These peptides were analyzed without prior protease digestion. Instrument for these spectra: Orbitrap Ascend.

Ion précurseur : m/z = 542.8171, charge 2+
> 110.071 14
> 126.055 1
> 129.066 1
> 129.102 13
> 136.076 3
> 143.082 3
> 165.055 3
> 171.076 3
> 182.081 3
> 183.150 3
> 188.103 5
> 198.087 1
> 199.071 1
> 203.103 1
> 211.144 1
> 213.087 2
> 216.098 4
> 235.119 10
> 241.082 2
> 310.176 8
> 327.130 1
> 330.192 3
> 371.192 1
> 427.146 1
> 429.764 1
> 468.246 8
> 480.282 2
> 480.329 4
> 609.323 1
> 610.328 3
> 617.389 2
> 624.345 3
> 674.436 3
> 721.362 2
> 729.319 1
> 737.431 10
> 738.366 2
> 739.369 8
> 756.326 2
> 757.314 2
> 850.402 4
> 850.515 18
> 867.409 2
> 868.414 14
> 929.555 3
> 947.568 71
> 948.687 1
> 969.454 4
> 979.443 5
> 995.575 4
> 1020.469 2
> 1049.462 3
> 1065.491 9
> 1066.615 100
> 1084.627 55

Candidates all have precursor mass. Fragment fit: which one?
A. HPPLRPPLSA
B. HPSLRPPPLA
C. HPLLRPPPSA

C, which is HPLLRPPPSA.

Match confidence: 99%
Fragment assignments: 371.192: y(4); 468.246: y(5); 624.345: y(6); 737.431: y(7); 850.515: y(8); 947.568: y(9); 235.119: b(2); 617.389: b(5); 995.575: b(9); 929.555: y(9)-H2O; 330.192: b(3)-H2O; 1084.627: prec; 480.329: int PLLR; 674.436: int PLLRPP; 110.071: immonium H
Apparently also in the isolation window: NTEEEGLKY/2 at m/z 541.75, with 182.081: y(1); 216.098: b(2); 310.176: y(2); 480.282: y(4); 609.323: y(5); 738.366: y(6); 867.409: y(7)